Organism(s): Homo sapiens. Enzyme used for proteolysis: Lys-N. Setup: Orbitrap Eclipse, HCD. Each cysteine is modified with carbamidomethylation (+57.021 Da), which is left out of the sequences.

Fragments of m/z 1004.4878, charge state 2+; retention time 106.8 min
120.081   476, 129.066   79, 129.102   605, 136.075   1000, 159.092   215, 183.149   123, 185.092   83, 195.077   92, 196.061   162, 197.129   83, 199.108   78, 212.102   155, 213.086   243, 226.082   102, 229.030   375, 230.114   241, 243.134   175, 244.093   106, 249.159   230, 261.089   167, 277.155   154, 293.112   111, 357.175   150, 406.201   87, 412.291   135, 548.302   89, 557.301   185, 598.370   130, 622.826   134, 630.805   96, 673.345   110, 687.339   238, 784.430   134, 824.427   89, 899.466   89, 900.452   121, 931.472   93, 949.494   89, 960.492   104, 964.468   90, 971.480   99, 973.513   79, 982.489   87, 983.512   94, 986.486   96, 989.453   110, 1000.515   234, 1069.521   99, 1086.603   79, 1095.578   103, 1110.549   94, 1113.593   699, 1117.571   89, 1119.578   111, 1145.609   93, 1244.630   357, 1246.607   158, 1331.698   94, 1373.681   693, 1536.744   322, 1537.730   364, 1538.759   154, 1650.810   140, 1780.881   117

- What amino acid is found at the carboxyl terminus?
  That is proline (P).

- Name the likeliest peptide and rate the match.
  {"KGIIWGEDTLMEYLENP": "near certain, 99%"}

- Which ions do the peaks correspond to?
  136.08  imm(Y)
159.09  imm(W)
212.10  y2-H2O
213.09  y2-NH3
226.08  internal-EN-H2O
230.11  y2
243.13  internal-LE
244.09  internal-EN
249.16  internal-YL-CO
261.09  internal-ME
277.16  internal-YL
293.11  internal-EY
357.18  internal-LEN
412.29  b4
548.30  b10-H2O(2+)
557.30  b10(2+)
598.37  b5
622.83  b11(2+)
687.34  b12(2+)
784.43  b7
899.47  b8
982.49  b9-H2O
1000.52  b9
1095.58  b10-H2O
1113.59  b10
1244.63  b11
1373.68  b12
1536.74  b13

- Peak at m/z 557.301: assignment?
  What appears at m/z 557.301 is b10(2+), namely the first 10 residues (KGIIWGEDTL), charge 2+.